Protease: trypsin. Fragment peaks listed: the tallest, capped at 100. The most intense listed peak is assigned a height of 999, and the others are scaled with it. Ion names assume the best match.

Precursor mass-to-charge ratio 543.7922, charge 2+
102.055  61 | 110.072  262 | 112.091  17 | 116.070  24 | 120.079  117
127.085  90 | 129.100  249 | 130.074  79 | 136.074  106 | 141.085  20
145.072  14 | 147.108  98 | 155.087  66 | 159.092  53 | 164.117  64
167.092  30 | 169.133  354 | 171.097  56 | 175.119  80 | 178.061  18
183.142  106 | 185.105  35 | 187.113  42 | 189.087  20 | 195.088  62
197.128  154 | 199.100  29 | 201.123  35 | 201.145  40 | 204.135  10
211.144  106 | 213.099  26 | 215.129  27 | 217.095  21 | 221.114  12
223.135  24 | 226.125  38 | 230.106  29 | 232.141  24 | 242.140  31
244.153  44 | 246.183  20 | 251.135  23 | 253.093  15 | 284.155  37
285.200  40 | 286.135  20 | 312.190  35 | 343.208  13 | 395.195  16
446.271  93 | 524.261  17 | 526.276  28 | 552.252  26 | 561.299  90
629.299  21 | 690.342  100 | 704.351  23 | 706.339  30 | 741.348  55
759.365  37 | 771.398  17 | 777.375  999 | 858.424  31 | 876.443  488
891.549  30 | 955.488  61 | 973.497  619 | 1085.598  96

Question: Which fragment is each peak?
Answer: 175.12 [y1+ +R], 232.14 [y2+ +G], 446.27 [y4+ +TL], 561.30 [y5+ +D], 690.34 [y6+ +E], 777.38 [y7+ +S], 876.44 [y8+ +V], 973.50 [y9+ +P], 211.14 [b2+ +IP], 759.37 [y7-H2O+], 858.42 [y8-H2O+], 955.49 [y9-H2O+], 169.13 [int. PV-CO], 197.13 [int. PV], 102.06 [imm(E)]

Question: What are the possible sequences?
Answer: IPVSEDTLGR
Confidence: secure, 99%

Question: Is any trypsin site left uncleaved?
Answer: There are none.

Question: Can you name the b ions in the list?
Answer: b2.

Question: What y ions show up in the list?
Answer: y1, y2, y4, y5, y6, y7, y8 and y9.

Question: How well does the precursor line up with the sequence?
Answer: The m/z should be 543.7931 in theory, so the error is -1.7 ppm.